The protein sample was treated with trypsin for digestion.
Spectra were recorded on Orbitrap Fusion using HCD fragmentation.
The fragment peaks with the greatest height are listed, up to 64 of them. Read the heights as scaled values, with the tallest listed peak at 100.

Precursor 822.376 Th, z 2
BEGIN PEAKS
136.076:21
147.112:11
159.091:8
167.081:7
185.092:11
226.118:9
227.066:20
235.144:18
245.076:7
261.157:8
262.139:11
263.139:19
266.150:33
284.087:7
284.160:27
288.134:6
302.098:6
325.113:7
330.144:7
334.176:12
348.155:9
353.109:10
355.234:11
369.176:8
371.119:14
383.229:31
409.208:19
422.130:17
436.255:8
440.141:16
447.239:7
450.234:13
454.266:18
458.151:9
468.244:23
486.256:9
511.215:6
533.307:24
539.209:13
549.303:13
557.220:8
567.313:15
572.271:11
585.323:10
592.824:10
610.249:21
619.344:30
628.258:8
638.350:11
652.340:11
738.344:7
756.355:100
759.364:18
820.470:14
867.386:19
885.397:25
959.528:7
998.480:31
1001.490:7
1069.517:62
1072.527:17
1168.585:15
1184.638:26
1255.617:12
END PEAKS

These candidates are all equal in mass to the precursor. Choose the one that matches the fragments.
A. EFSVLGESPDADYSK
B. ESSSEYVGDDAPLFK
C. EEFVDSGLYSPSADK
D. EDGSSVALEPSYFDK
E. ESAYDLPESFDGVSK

The answer is EDGSSVALEPSYFDK, option D. Number of matched b and y ions: 1 for A, 1 for B, 2 for C, 12 for D and 2 for E.

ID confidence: 99%
Assigned peaks:
756.355	y6
1069.517	y9
998.480	y8
885.397	y7
136.076	imm. Y
610.249	int PSYFD
227.066	b2-H2O
409.208	y3
867.386	y7-H2O
1168.585	y10
371.119	b4-H2O
1255.617	y11
185.092	int PS
572.271	y4
147.112	y1
262.139	y2
458.151	b5-H2O
348.155	int PSY
557.220	b6-H2O
628.258	b7-H2O
330.144	int PSY-H2O
167.081	int PS-H2O
284.087	b3-H2O
738.344	y6-H2O
245.076	b2
302.098	b3